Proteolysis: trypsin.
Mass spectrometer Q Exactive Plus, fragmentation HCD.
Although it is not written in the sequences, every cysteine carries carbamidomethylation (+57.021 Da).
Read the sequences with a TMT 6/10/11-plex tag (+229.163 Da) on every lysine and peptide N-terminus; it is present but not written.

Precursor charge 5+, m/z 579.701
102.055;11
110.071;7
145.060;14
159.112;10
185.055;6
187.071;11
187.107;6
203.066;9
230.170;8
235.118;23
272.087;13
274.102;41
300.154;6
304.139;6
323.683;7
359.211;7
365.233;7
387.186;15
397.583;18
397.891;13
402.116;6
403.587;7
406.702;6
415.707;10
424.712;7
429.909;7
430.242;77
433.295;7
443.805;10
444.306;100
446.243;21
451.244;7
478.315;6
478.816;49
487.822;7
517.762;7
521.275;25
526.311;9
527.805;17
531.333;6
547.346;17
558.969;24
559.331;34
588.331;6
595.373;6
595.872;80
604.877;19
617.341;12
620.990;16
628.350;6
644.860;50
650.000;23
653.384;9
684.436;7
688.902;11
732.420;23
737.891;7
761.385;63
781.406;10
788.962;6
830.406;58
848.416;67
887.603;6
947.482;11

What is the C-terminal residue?
Lysine (K)

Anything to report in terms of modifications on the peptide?
The answer is yes: phosphorylation on S17.

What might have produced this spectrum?
  ESLSDSVSGELSADPHS(ph)PKGK 99%

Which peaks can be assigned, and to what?
433.295 is y2 | 887.603 is y4 | 444.306 is y4++ | 527.805 is y5++ | 397.891 is y6+++ | 644.860 is y7++ | 430.242 is y7+++ | 737.891 is y9++ | 781.406 is y10++ | 521.275 is y10+++ | 558.969 is y11+++ | 620.990 is y13+++ | 650.000 is y14+++ | 359.211 is b1 | 446.243 is b2 | 559.331 is b3 | 761.385 is b5 | 848.416 is b6 | 947.482 is b7 | 478.816 is y5-H3PO4++ | 547.346 is y6-H3PO4++ | 595.872 is y7-H3PO4++ | 653.384 is y8-H3PO4++ | 688.902 is y9-H3PO4++ | 732.420 is y10-H3PO4++ | 788.962 is y11-H3PO4++ | 628.350 is b4-H2O | 830.406 is b6-H2O | 531.333 is a3 | 145.060 is int SG | 159.112 is int SV-CO | 185.055 is int SD-H2O | 187.071 is int GE | 187.107 is int SV | 203.066 is int SD | 235.118 is int PH | 274.102 is int SGE | 300.154 is int GEL | 387.186 is int SGEL | 402.116 is int PHS(ph) | 102.055 is imm E | 110.071 is imm H | 230.170 is whole tag

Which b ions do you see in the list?
b1, b2, b3, b5, b6 and b7.

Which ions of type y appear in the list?
y2, y4, y5, y6, y7, y9, y10, y11, y13 and y14.

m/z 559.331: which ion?
m/z 559.331 is identified as b3, representing the first 3 residues (ESL), charge 1+.

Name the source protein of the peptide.
Programmed cell death protein 4 (pdcd4a, F1QBM2), residues 76 to 96.